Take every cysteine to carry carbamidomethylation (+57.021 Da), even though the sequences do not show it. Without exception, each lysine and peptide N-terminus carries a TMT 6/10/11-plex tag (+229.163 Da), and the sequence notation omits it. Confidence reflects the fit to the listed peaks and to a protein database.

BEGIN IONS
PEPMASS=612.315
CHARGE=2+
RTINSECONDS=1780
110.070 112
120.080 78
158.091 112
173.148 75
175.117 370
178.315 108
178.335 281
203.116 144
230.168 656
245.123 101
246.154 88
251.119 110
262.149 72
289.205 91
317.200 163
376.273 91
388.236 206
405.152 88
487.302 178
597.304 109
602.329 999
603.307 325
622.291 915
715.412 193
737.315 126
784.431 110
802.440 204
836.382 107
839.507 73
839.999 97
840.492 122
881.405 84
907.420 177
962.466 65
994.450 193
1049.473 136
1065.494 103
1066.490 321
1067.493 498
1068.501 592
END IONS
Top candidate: SAVDLSCSR
Confidence in the match: high
Calculated monoisotopic mass: 1222.6179 Da
Cleavages seen: 8 of 8
From protein: Plakophilin-3 (PKP3, Q9Y446)
Peak identities: 158.091: y1-NH3, 175.117: y1, 230.168: cleaved tag, 245.123: y2-NH3, 262.149: y2, 289.205: a1, 317.200: b1, 388.236: b2, 405.152: y3-NH3, 487.302: b3, 602.329: b4, 603.307: precursor-H2O(2+), 622.291: y5, 715.412: b5, 737.315: y6, 784.431: b6-H2O, 802.440: b6, 836.382: y7, 907.420: y8, 962.466: b7

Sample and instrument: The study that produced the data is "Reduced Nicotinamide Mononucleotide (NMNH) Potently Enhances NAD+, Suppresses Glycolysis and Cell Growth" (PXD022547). The sample comes from Homo sapiens. Sample conditions: material: cultured cells. Peptides were produced with trypsin as the protease. For these measurements the instrument was Orbitrap Fusion Lumos and fragmentation was done by HCD.